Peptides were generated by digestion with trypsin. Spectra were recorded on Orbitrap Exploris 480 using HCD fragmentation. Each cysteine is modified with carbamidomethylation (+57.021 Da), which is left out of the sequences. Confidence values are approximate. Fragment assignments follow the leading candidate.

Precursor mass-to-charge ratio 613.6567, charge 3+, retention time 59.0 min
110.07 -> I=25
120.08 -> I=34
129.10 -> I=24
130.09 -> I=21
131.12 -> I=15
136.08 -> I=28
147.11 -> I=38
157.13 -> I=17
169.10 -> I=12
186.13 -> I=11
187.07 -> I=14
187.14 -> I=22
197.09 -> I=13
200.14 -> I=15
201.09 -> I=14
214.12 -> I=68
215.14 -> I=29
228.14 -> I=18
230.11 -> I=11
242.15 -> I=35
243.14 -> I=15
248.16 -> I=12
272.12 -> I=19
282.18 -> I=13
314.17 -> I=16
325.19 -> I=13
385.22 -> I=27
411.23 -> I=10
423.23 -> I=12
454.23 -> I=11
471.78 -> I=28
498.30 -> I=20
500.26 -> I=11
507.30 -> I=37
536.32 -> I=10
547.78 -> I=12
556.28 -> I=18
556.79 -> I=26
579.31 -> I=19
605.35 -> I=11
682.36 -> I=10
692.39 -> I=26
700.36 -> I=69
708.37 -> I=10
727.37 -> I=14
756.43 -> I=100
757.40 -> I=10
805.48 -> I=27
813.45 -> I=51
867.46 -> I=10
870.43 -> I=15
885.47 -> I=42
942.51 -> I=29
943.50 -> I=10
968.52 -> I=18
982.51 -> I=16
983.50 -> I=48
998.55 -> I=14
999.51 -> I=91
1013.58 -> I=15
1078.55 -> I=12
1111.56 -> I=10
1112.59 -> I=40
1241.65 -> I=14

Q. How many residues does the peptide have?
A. 17 amino acid residues.

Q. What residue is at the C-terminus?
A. Lysine [K].

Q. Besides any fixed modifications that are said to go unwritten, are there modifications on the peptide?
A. No, nothing to report.

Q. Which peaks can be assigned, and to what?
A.
- y1, 147.11
- y2, 248.16
- y3, 385.22
- y4, 498.30
- y6, 700.36
- y7, 813.45
- y9, 999.51
- y9^2, 500.26
- y10, 1112.59
- y10^2, 556.79
- y11, 1241.65
- y16^2, 870.43
- b2, 214.12
- b7, 727.37
- y1-H2O, 129.10
- y1-NH3, 130.09
- y6-H2O, 682.36
- b2-NH3, 197.09
- a2, 186.13
- internal EAA, 272.12
- internal LEA, 314.17
- imm. H, 110.07

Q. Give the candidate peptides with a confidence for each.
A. VNLEAAELGEISDIHTK - 99%

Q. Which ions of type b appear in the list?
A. b2 and b7.

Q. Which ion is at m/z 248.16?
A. m/z 248.16: y2, the last 2 residues (TK), charge 1+.

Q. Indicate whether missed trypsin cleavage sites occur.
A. The peptide contains none.

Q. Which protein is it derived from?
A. Serine/threonine-protein kinase TBK1 (Tbk1, Q9WUN2), residues 488 to 504.